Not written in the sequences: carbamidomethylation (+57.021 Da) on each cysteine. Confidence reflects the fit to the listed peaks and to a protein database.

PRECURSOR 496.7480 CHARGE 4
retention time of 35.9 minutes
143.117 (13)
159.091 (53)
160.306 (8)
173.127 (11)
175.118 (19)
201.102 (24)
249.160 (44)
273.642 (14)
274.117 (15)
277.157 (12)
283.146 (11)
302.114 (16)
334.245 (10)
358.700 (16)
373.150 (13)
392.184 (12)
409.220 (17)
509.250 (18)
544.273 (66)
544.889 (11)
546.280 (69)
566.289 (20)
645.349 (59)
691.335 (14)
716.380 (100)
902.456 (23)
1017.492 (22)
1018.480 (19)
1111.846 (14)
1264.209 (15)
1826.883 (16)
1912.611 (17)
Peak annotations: 175.118 y1 +R; 409.220 y3 +SF; 546.280 y4 +H; 273.642 y4++; 645.349 y5 +V; 716.380 y6 +A; 358.700 y6++; 902.456 y7 +W; 1017.492 y8 +D; 509.250 y8++; 544.273 b5; 691.335 b6 +F; 249.160 internal YL-CO; 274.117 internal DW-CO; 277.157 internal YL; 302.114 internal DW; 373.150 internal DWA; 392.184 internal YLD; 159.091 imm. W
Hits:
#1 KSEQAFYLDWAVHSFR [secure, 99%]
Error: -0.5 ppm; Explained intensity: 76%; Bonds covered: 9 of 15; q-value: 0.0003; Order not shown by the fragments: K1-A5, Y7-L8, S14-F15

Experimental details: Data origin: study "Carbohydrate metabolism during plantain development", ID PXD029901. In terms of species, the sample is from Musa AAB Group. Sample conditions: material: fruit pulp; extract: phenol extraction, ammonium acetate precipitation, tryptic digest. Proteins were cut into peptides with trypsin. MS instrument: Q Exactive.